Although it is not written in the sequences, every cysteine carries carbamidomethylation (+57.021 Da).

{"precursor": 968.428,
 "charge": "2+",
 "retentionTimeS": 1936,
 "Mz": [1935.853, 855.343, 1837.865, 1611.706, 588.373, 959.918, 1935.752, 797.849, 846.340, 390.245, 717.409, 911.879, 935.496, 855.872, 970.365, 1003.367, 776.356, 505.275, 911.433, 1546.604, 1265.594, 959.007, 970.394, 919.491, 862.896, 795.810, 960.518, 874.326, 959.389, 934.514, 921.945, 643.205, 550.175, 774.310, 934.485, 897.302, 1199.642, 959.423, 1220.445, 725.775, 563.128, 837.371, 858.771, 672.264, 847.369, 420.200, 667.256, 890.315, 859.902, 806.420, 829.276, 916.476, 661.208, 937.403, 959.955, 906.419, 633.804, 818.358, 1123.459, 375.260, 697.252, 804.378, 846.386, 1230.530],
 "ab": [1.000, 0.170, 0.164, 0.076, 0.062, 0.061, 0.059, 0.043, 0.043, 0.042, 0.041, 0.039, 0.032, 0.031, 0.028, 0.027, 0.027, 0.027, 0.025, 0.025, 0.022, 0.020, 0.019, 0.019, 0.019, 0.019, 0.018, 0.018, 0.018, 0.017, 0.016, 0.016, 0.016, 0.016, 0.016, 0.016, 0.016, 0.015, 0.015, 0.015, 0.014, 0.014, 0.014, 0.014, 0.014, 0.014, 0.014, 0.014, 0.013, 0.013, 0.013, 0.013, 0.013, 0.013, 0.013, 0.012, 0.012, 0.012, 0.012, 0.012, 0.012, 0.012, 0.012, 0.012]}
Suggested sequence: IIYDS[Phospho]DSESEETLQVK [75%]; or IIYDSDS[Phospho]ESEETLQVK [25%]
Source protein: Replication factor C subunit 1 (RFC1, P35251) | Residues: 65-80 | Precursor neutral mass: 1934.841 Da
Labelled peaks, taking the likeliest candidate:
390.245: b3+
505.275: b4+
588.373: y5+
672.264: b5+
717.409: y6+
776.356: b7-H3PO4+
846.340: y14-H2O++
855.343: y14++
862.896: y15-H3PO4++
874.326: b7+
911.879: y15++
916.476: y8-NH3+
959.423: p-H2O++
959.918: p-NH3++
1003.367: b8+
1546.604: y13+
1611.706: y14-H3PO4+
1935.853: p+

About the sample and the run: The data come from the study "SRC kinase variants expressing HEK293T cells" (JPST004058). Organism of origin: Homo sapiens. Experimental condition: strain: HEK293T; material: cell lysate; extract: TiO2 phosphopeptide enrichment. The proteins had been digested by trypsin.